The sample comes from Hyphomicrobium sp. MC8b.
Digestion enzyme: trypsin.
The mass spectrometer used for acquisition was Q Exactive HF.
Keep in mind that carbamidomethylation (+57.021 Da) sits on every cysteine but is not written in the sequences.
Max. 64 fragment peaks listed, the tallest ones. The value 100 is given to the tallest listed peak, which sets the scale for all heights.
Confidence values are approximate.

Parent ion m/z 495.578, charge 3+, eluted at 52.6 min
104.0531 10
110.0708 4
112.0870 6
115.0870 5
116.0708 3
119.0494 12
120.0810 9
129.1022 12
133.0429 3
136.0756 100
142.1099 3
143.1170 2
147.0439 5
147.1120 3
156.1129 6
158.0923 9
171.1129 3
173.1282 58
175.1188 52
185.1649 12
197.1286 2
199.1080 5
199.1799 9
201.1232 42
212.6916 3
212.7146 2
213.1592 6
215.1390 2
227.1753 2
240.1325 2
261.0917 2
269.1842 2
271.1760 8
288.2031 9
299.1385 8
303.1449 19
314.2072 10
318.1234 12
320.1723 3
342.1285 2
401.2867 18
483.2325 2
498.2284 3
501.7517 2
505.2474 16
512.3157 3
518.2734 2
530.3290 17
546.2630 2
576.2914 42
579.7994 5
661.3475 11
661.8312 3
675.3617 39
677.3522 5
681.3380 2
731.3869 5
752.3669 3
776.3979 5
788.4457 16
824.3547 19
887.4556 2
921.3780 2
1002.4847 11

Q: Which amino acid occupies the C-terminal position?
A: That is arginine (R).

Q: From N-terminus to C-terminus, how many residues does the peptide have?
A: It has 11 residues.

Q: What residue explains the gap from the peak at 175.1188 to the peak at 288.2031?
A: The observed gap, 113.0843, agrees with the residue mass of leucine or isoleucine (L/I), 113.0841.

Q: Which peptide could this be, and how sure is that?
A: YYRPEDMELLR
Confidence in the match: very strong
Lower-ranked matches: none found

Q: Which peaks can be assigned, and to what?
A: 104.0531: immonium M, 112.0870: immonium R-NH3, 136.0756: immonium Y, 158.0923: y1-NH3, 175.1188: y1, 271.1760: y2-NH3, 288.2031: y2, 299.1385: a2, 342.1285: internal PED, 401.2867: y3, 483.2325: b3, 498.2284: internal RPED, 501.7517: y8^2, 512.3157: y4-H2O, 530.3290: y4, 546.2630: internal YRPE, 579.7994: y9^2, 776.3979: y6, 824.3547: b6, 1002.4847: y8